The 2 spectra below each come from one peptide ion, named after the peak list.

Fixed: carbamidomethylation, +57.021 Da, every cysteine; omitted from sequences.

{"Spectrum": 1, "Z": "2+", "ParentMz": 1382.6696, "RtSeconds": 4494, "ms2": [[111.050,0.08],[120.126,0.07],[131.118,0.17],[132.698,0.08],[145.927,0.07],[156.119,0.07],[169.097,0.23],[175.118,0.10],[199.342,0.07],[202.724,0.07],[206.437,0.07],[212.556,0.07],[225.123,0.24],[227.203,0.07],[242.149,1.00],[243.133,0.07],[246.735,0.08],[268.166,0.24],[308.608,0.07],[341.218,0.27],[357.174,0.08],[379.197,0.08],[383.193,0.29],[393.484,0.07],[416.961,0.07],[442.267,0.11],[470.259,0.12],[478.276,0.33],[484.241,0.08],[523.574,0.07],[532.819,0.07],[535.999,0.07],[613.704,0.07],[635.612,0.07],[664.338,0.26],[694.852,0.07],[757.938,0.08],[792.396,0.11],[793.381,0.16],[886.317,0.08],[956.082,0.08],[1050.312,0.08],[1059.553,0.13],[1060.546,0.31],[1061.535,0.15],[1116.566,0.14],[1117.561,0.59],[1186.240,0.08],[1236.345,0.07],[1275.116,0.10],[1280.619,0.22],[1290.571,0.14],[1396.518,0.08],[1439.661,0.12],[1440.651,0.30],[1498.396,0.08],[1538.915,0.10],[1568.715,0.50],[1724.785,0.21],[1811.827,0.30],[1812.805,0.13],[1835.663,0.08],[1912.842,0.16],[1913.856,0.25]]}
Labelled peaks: y1+ (175.118); y4+ (478.276); y6+ (664.338); y7+ (793.381); y10+ (1060.546); y11+ (1117.561); y12+ (1280.619); y13+ (1440.651); y14+ (1568.715); y16+ (1724.785); y17+ (1811.827); b2+ (242.149); b3+ (341.218); b4+ (470.259); b2-NH3+ (225.123); a4+ (442.267); int PA (169.097); int IE (243.133); int PAV (268.166); int QVE (357.174); int PAVD (383.193); int PAVDT (484.241)
Sequence: LQVEPAVDTSGVQCYGPGIEGQ(deam)GVFR (confidence 0.99)
Error: +2.6 ppm
Protein: Filamin-A (FLNA, P21333)
Residues the ladder does not order: L1-Q2, P5-T9, G11-V12, P17-I19, G21-Q22, G23-F25

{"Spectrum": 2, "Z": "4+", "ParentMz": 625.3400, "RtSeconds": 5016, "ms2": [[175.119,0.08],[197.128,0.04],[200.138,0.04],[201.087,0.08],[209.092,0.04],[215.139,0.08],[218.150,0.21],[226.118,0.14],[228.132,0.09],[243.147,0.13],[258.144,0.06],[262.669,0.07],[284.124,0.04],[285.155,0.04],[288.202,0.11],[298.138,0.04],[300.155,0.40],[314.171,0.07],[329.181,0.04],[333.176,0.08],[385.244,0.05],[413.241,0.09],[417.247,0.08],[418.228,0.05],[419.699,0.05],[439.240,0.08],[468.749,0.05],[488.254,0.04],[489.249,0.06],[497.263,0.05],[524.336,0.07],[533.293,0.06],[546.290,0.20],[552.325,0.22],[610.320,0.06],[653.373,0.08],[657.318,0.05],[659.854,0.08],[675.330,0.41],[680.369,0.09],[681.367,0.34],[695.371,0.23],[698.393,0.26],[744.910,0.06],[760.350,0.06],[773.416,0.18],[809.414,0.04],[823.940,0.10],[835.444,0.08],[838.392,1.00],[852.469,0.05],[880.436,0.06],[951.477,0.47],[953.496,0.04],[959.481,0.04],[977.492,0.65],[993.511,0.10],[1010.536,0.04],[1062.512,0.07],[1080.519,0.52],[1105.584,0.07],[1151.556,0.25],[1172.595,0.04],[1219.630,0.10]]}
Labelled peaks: y2+ (218.150); y3+ (333.176); y5+ (533.293); y8+ (880.436); y9+ (977.492); y9++ (489.249); y10+ (1105.584); y11+ (1219.630); y11++ (610.320); y12++ (659.854); y13++ (695.371); y14++ (744.910); y15++ (773.416); y16++ (823.940); b5+ (439.240); b6+ (552.325); b7+ (681.367); b8+ (852.469); b10+ (1010.536); y2-H2O+ (200.138); y5-H2O++ (258.144); y9-H2O+ (959.481); b8-NH3+ (835.444); b8-NH3++ (418.228); b9-NH3++ (468.749); b10-NH3+ (993.511); b10-NH3++ (497.263); a7+ (653.373); int GVA (228.132); int AVN (285.155); int PAE (298.138); int GLE (300.155); int TGVA (329.181)
Sequence: ARGPGLEK(carb)TGVAVNKPAEFTVDAK (confidence 0.99)
Error: +0.8 ppm
Protein: Filamin-A (FLNA, P21333)
Residues the ladder does not order: A1-G5, A17-F19, T20-V21, A23-K24

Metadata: The sample derives from Homo sapiens. Peptides were generated by digestion with trypsin. Frag. method: HCD.